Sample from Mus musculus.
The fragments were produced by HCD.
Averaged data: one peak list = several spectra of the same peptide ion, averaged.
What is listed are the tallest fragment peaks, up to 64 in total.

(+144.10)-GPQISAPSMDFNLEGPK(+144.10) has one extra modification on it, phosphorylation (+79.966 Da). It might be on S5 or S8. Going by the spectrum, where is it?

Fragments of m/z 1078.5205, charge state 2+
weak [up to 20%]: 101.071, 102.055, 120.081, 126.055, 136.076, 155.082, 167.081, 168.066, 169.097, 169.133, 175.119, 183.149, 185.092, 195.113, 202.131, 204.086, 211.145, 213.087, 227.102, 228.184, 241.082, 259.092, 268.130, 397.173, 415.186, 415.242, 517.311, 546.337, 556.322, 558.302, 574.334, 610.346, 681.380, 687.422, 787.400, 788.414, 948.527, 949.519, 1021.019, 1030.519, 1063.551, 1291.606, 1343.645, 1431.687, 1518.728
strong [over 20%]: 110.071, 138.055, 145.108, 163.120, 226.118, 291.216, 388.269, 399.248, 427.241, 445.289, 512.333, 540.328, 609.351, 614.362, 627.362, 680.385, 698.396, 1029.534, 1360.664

There is a fit between b5 at 627.362 and b6 at 698.396 and S8, and none between b5 at 627.362 and b6 at 698.396 and S5. Modified at S8: (+144.10)-GPQISAPS(+79.97)MDFNLEGPK(+144.10).

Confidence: near certain, 99%
Identified fragments:
y1 291.22
y2 388.27
y3 445.29
y4 574.33
y5 687.42
y7 948.53
y8 1063.55
b1 202.13
b3 427.24
b4 540.33
b5 627.36
b6 698.40
y4-H2O 556.32
y11-H3PO4 1360.66
y13-H3PO4 1518.73
b5-H2O 609.35
b6-H2O 680.39
a3 399.25
a4 512.33
parent-H3PO4^2 1029.53
GP internal 155.08
AP internal 169.10
PQ internal 226.12
imm(Q) 101.07
imm(E) 102.06
imm(F) 120.08
cleaved tag 145.11
b5-H2O iso1 610.35
b6-H2O iso1 681.38
y7 iso1 949.52